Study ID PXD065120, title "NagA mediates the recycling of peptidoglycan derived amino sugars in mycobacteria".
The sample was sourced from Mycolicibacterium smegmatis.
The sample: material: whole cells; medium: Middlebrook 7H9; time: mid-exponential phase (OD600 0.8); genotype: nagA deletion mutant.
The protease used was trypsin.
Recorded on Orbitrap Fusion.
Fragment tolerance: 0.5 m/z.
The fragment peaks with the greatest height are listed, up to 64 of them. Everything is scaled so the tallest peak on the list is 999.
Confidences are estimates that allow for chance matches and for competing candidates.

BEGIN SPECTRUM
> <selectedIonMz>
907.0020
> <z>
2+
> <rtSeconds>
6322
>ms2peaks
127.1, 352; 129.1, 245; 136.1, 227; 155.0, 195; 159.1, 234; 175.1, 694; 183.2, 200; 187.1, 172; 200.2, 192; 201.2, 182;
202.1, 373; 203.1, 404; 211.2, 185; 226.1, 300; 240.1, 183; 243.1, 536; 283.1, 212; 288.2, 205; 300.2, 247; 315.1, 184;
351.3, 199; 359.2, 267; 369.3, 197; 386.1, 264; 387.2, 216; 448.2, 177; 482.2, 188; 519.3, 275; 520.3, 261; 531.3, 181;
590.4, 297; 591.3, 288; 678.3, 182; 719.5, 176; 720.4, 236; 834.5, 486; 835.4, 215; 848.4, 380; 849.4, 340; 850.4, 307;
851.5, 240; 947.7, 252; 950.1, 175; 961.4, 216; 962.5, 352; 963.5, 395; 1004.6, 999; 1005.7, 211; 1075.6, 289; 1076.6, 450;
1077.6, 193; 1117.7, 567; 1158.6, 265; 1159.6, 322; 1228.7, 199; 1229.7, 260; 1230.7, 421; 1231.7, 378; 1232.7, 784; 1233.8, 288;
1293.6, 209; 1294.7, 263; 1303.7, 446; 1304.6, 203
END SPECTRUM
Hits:
1. NQGPIADIGIGVFTAALR, probability 0.99
Molecular formula: C81H133N23O24
Precursor error: +0.0 ppm
Explained intensity: 45%
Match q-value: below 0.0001
From protein: Porphobilinogen deaminase (hemC, A0QR18)
Protein's organism: Mycolicibacterium smegmatis
Measured neutral mass: 1811.989 Da
Matched peaks: {"y10": 1004.6, "y12": 1232.7, "y1": 175.1, "y11": 1117.7, "b2": 243.1, "y8": 834.5, "y13": 1303.7, "b9-H2O": 848.4, "b10-NH3": 962.5, "b2-NH3": 226.1, "y12 13C": 1233.8, "y3": 359.2, "y9": 947.7, "b3": 300.2, "b10-H2O": 961.4, "y8 13C": 835.4, "b3-NH3": 283.1, "y10 13C": 1005.7, "y2": 288.2, "y13 13C": 1304.6, "a4": 369.3, "a5": 482.2, "b7-H2O or y6": 678.3, "y5": 531.3}